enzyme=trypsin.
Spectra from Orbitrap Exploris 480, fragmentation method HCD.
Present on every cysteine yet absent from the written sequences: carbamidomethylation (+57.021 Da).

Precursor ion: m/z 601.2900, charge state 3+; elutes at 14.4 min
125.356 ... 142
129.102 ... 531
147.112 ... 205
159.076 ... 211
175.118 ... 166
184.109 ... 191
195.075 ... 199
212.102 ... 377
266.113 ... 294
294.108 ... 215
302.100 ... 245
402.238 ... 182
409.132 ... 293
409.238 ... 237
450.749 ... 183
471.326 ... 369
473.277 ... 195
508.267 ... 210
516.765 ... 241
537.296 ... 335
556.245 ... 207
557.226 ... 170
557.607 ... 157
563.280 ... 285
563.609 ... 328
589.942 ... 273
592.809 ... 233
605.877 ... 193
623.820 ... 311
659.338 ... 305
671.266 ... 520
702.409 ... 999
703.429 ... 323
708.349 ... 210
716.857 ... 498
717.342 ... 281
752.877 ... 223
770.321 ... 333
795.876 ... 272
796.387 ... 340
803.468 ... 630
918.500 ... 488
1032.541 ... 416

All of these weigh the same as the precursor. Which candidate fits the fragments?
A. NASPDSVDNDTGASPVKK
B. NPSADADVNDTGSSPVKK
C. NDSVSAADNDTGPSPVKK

Answer: B, NPSADADVNDTGSSPVKK. The b and y ions that match come to 4 for A, 16 for B and 2 for C.

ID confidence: 0.98
Matched peaks: 129.102 -> y1-H2O, 147.112 -> y1, 159.076 -> int SA, 184.109 -> a2, 195.075 -> b2-NH3, 212.102 -> b2, 302.100 -> int DAD, 402.238 -> y8^2, 450.749 -> y9-H2O^2, 471.326 -> y4, 516.765 -> y10^2, 556.245 -> b6, 557.226 -> int PSADAD, 563.280 -> y17^3, 623.820 -> y12^2, 659.338 -> y13^2, 671.266 -> b7, 702.409 -> y7, 708.349 -> y14-NH3^2, 716.857 -> y14^2, 770.321 -> b8, 795.876 -> y16^2, 803.468 -> y8, 918.500 -> y9, 1032.541 -> y10